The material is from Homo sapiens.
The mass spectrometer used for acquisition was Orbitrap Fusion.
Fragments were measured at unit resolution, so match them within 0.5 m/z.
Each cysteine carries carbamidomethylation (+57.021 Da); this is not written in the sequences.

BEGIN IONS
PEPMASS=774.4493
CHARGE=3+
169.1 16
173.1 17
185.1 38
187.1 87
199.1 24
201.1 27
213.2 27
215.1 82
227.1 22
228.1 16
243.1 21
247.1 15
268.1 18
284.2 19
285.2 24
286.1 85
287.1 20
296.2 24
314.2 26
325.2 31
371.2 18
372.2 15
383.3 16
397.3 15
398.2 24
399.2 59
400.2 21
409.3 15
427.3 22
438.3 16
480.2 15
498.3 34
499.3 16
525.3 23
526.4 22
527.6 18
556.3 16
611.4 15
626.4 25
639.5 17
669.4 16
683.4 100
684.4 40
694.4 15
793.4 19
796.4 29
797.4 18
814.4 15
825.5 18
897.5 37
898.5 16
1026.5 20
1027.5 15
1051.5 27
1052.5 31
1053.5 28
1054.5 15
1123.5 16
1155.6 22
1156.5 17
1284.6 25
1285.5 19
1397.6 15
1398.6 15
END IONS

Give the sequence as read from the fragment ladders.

Precursor m/z = 774.4493, charge = 3+, neutral mass = 2320.326 Da.

Reading from the C-terminal end, the y series starts at water plus a proton (19.018):
y? 268.1: +249.1 = residues left unassigned
y? 325.2: +57.1 = G
y? 438.3: +113.1 = L/I
y? 525.3: +87.0 = S
y? 626.4: +101.1 = T
y? 683.4: +57.0 = G
y? 796.4: +113.0 = L/I
y? 897.5: +101.1 = T
y? 1026.5: +129.0 = E
y? 1155.6: +129.1 = E
y? 1284.6: +129.0 = E
y? 1397.6: +113.0 = L/I
Step from the final y ion to the whole peptide (MH+): 923.7 = residues left unassigned

b ions read from the N-terminal end; the starting point is a proton (1.007):
b2 215.1: +214.1 = a gap that fits D + V, or L/I + T (order open)
b3 286.1: +71.0 = A
b4 399.2: +113.1 = L/I
b5 498.3: +99.1 = V
b6 611.4: +113.1 = L/I

b 611.4 plus y 1397.6 differs from the neutral mass plus two protons by 313.3 = residues left unassigned

Combined: [gap 214.1]ALVL[gap 313.3]LEEETLGTSLG[gap 249.1]. These steps give only the mass of each gap. L stands for leucine or isoleucine, which have the same mass.

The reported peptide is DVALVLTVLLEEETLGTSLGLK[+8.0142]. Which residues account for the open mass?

- DV: calculated 214.095, observed 214.1
- TVL: calculated 313.200, observed 313.3
- LK[+8.0142]: calculated 249.193, observed 249.1
The whole peptide comes to 2320.323 Da, against 2320.326 measured.

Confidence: almost certain, 99%
Fragment annotation:
- 187.1: a2
- 215.1: b2
- 268.1: y2
- 286.1: b3
- 325.2: y3
- 371.2: a4
- 399.2: b4
- 400.2: b4 M+1
- 438.3: y4
- 480.2: b5-H2O
- 498.3: b5
- 525.3: y5
- 611.4: b6
- 626.4: y6
- 639.5: b12-H2O++
- 683.4: y7
- 684.4: y7 M+1
- 694.4: b7-H2O
- 793.4: b8-H2O
- 796.4: y8
- 797.4: y8 M+1
- 897.5: y9
- 898.5: y9 M+1
- 1026.5: y10
- 1155.6: y11
- 1156.5: y11 M+1
- 1284.6: y12
- 1285.5: y12 M+1
- 1397.6: y13
- 1398.6: y13 M+1